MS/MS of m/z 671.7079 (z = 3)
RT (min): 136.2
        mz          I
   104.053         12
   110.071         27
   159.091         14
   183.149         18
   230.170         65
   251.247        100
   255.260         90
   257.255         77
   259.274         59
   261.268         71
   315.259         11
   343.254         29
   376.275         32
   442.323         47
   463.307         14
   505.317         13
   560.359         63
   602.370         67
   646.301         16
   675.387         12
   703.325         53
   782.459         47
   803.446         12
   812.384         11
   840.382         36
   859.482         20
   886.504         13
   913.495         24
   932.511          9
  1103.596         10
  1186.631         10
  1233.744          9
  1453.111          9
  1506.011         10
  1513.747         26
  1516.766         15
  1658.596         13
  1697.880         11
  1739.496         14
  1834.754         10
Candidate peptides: {"(tmt)-IVPGEGMPLSQDPSK(tmt)": "99%"}
Calculated mass: 2012.1018 Da
Explained intensity: 31%
Bond coverage: 9 of 14
Ion assignments: imm(M) (104.053), tag ion (230.170), a1 (315.259), b1 (343.254), y1 (376.275), b2 (442.323), y2 (463.307), y3 (560.359), y4 (675.387), b6 (782.459), y5 (803.446), b7 (913.495)

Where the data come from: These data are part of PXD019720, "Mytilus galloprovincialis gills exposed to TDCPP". Taxonomy: Mytilus galloprovincialis. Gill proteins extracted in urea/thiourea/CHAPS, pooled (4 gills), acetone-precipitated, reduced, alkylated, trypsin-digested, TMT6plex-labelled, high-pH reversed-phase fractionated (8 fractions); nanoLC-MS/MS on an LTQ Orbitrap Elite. Experimental condition: run type: fraction series; material: gills; mixed conditions: control, solvent control (acetone) and TDCPP 10 µg/L at 7 and 28 days; extract: high pH reversed-phase peptide fraction; fraction: fraction 5. Digestion protease: trypsin. Instrument used: LTQ Orbitrap Elite.